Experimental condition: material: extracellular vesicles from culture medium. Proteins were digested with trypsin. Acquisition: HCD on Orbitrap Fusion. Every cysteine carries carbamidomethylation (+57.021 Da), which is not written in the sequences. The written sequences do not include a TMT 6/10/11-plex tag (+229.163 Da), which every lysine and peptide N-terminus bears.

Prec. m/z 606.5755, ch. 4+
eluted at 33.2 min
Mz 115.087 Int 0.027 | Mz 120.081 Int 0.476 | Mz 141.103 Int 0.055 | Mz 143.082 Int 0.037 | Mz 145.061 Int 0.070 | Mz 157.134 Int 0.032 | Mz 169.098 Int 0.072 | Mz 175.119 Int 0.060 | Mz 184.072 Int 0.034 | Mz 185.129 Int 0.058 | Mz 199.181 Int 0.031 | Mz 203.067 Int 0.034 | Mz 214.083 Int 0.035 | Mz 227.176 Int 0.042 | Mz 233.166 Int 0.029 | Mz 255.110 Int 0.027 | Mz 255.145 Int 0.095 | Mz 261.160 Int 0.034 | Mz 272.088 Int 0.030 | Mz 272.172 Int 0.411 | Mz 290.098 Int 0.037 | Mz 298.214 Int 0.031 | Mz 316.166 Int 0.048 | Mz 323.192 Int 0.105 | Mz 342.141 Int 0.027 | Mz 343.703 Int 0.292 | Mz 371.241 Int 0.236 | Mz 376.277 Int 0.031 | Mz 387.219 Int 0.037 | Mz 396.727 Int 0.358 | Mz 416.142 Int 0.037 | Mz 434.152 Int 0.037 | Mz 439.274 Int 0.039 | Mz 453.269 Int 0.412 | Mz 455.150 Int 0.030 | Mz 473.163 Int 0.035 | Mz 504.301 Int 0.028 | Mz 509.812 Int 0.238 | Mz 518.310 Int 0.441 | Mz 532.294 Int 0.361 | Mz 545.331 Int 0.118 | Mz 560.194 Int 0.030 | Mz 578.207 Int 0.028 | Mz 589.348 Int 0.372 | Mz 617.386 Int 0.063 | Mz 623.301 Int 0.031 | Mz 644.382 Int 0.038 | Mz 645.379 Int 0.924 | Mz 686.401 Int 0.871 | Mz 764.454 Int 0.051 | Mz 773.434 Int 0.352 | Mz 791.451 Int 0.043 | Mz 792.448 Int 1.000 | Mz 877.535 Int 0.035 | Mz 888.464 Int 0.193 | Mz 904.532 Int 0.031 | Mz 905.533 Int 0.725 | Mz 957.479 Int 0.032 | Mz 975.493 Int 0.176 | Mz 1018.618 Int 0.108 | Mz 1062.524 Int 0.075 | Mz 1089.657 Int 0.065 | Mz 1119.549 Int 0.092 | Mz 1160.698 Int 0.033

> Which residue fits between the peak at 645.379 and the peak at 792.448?
It works out to 147.069, which fits phenylalanine (F) (residue mass 147.068).

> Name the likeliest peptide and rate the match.
SSQLFLLAAGSGSSDSPAFVPR
Confidence: 0.99

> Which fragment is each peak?
internal-AA-CO (115.087), Imm-F (120.081), internal-PA-CO (141.103), internal-AA (143.082), internal-GS (145.061), internal-LA-CO (157.134), internal-PA (169.098), y1 (175.119), internal-LA (185.129), internal-LL-CO (199.181), internal-SD (203.067), internal-LL (227.176), internal-LF-CO (233.166), y2-NH3 (255.145), internal-LF (261.160), internal-SSD-H2O (272.088), y2 (272.172), internal-SSD (290.098), internal-LLA (298.214), internal-PAF (316.166), y6++ (343.703), y3 (371.241), y7++ (387.219), a3 (504.301), y4 (518.310), b3 (532.294), y5 (589.348), a4 (617.386), y13-H2O++ (623.301), b4 (645.379), y6 (686.401), a5 (764.454), y7 (773.434), b5 (792.448), a6 (877.535), y8 (888.464), b6 (905.533), y9-H2O (957.479), y9 (975.493), b7 (1018.618), y10 (1062.524), b8 (1089.657), y11 (1119.549), b9 (1160.698)

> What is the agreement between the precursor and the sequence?
The m/z should be 606.5747 in theory, so the error is +1.4 ppm.

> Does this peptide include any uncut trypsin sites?
None.